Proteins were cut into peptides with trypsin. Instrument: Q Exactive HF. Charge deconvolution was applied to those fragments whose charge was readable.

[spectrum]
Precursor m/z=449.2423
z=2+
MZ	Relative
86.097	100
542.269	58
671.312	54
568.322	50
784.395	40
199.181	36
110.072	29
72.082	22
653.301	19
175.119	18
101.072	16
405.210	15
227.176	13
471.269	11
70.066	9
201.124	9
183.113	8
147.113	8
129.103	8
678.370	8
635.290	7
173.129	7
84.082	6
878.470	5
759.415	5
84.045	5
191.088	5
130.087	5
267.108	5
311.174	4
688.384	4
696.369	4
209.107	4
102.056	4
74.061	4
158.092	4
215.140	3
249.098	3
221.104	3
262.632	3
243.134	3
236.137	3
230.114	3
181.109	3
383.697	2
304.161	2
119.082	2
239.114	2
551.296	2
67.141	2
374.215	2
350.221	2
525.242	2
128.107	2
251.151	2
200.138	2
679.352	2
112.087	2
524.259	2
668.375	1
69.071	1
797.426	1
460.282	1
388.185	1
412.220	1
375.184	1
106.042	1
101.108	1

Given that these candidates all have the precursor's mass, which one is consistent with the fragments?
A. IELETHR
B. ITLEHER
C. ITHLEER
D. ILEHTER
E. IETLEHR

Answer: D, ILEHTER. b and y ion matches: 4 for A, 4 for B, 4 for C, 7 for D and 3 for E.

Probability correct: 99%
Peaks accounted for:
y1	175.119
y2	304.161
y3	405.210
y4	542.269
y5	671.312
y6	784.395
b2	227.176
y1-NH3	158.092
y3-NH3	388.185
y4-H2O	524.259
y4-NH3	525.242
y4-H2O 2+	262.632
y5-H2O	653.301
y6-H2O 2+	383.697
a2	199.181
int LE-CO	215.140
int HT-H2O	221.104
int HT	239.114
int LE	243.134
int EH-H2O	249.098
int EH	267.108
imm T	74.061
imm E-H2O	84.045
imm L/I	86.097
imm E	102.056
imm H	110.072
imm R-NH3	112.087